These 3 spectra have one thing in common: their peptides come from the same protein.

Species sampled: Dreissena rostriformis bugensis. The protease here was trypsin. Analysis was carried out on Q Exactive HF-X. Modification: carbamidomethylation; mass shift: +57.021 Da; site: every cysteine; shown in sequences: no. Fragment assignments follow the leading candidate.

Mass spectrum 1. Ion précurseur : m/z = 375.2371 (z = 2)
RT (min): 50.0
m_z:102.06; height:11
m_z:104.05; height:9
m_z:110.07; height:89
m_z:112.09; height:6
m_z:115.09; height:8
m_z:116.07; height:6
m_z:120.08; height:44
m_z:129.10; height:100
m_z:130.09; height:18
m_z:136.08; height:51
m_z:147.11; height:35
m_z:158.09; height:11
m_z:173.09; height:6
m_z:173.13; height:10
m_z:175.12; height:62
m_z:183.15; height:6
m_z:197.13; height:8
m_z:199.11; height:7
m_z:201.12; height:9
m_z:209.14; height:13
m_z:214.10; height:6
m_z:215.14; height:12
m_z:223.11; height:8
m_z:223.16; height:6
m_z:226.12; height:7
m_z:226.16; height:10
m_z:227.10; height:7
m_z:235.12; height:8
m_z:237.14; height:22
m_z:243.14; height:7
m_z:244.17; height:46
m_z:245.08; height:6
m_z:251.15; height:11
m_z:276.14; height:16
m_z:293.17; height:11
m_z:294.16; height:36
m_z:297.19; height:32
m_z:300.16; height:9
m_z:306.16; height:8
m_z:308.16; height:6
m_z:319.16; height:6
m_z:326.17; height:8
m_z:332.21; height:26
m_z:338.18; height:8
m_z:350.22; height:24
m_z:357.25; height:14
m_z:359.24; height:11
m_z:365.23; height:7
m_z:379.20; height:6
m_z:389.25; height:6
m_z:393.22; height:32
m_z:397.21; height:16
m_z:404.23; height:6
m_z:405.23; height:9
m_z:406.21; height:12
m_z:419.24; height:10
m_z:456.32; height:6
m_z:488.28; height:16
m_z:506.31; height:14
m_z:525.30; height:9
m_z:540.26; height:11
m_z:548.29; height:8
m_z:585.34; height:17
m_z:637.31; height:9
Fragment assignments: y1 147.11, y2 244.17, y3 357.25, y4 456.32, y5²⁺ 297.19, b3 294.16, b4 393.22, b5 506.31, y1-NH3 130.09, y2-H2O 226.16, b3-H2O 276.14, a2 129.10, a4 365.23, VH-CO internal 209.14, VH internal 237.14, HVL internal 350.22, H immonium 110.07
ID: GVHVLPK 0.98

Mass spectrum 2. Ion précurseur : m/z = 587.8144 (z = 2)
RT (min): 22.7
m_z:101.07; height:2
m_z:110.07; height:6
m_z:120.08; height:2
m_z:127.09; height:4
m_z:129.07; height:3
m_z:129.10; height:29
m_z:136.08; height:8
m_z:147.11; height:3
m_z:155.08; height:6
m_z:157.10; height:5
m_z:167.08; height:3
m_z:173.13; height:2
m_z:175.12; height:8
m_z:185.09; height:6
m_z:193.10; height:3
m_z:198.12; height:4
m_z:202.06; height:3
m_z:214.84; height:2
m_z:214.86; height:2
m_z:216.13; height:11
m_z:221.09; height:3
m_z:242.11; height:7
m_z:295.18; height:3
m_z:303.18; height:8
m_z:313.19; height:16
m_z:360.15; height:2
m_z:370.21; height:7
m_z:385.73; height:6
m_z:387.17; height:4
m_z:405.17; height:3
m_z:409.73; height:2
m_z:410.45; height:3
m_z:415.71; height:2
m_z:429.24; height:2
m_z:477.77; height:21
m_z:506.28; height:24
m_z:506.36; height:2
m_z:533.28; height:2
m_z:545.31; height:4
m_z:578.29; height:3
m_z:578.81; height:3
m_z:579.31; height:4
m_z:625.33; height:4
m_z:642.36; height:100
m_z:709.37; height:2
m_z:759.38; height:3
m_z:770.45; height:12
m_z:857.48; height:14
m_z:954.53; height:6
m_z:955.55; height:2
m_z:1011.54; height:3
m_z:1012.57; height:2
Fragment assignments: y1 175.12, y3 303.18, y5 545.31, y6 642.36, y7 770.45, y7²⁺ 385.73, y8 857.48, y8²⁺ 429.24, y9 954.53, y9²⁺ 477.77, y10 1011.54, y10²⁺ 506.28, b2 221.09, b4 405.17, b5 533.28, y6-NH3 625.33, b4-H2O 387.17, a2 193.10, prec-H2O²⁺ 578.81, GA-CO internal 101.07, GP-CO internal 127.09, GA internal 129.07, GP internal 155.08, PS-CO internal 157.10, PS-H2O internal 167.08, PS internal 185.09, SK-H2O internal 198.12, SK internal 216.13, GPS internal 242.11, PSK-H2O internal 295.18, PSK internal 313.19, GPSK internal 370.21, Y immonium 136.08, prec-H2O²⁺ M+1 579.31
ID: YGPSKPLQ[Deamidated]GAR 0.98

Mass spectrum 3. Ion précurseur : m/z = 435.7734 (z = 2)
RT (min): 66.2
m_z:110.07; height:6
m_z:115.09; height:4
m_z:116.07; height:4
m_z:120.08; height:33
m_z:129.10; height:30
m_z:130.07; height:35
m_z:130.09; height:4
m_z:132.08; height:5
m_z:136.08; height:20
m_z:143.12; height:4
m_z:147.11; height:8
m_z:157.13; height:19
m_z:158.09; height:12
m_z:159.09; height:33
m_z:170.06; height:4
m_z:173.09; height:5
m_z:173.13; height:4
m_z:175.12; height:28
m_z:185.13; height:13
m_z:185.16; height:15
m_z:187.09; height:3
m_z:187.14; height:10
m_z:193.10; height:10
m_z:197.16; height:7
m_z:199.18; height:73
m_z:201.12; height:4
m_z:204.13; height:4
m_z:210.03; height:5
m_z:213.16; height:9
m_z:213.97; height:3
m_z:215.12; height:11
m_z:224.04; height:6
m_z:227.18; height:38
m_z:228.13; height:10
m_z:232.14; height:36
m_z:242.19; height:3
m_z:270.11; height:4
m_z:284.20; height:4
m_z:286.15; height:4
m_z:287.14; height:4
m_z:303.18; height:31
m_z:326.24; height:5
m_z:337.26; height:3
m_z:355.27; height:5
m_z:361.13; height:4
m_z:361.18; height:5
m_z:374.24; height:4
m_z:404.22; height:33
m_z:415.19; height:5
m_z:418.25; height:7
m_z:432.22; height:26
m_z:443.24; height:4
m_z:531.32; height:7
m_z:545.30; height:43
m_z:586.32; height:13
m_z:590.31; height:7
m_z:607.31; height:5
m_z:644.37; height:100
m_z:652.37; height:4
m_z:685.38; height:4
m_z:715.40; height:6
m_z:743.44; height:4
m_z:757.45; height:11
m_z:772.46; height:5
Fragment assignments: y1 175.12, y2 232.14, y3 361.18, y4 432.22, y5 545.30, y6 644.37, y7 757.45, b2 227.18, b3 326.24, y1-NH3 158.09, y2-NH3 215.12, y4-NH3 415.19, a2 199.18, LA-CO internal 157.13, LA internal 185.13, IV-CO internal 185.16, IV internal 213.16, VLA internal 284.20
ID: IIVLAEGR 0.99

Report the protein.
Adenosylhomocysteinase (DPMN_193102, A0A9D3Y3L3, Dreissena polymorpha).

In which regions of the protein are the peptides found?
YGPSKPLQGAR (39-49), IIVLAEGR (337-344), GVHVLPK (383-389).

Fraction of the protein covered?
The sequence coverage is 26 of 433 residues, equal to 6%.